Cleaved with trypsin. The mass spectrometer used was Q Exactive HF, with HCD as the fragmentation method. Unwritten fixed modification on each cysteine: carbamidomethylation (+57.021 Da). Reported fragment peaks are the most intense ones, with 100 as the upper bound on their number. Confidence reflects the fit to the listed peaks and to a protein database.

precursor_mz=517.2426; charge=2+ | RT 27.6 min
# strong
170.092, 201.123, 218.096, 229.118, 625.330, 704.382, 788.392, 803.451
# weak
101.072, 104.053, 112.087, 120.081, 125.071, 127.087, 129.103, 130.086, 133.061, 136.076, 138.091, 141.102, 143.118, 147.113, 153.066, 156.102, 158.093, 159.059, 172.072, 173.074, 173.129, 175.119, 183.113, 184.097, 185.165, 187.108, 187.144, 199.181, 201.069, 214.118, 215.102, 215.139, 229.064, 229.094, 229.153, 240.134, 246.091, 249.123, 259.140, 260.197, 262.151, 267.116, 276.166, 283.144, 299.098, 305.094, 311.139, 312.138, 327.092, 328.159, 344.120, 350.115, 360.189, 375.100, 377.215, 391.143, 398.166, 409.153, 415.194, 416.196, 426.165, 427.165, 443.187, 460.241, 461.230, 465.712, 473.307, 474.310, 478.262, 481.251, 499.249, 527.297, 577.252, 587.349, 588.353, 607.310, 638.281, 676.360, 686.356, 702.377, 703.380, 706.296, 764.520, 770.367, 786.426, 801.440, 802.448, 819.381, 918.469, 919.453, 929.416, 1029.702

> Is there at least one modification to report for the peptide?
No, none.

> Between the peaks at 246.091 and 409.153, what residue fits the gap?
Spacing 163.062 -> tyrosine (Y), residue mass 163.063.

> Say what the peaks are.
104.053 -> M immonium; 112.087 -> R-NH3 immonium; 120.081 -> F immonium; 136.076 -> Y immonium; 158.093 -> y1-NH3; 175.119 -> y1; 218.096 -> a2; 229.064 -> b2-NH3; 246.091 -> b2; 259.140 -> y2-NH3; 276.166 -> y2; 360.189 -> y3-NH3; 377.215 -> y3; 391.143 -> b3-H2O; 409.153 -> b3; 461.230 -> y4-NH3; 478.262 -> y4; 625.330 -> y5; 788.392 -> y6

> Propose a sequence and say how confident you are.
1. NMYFTTTR: very high

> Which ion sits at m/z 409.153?
Identity of m/z 409.153: b3 - the first 3 residues (NMY), charge 1+.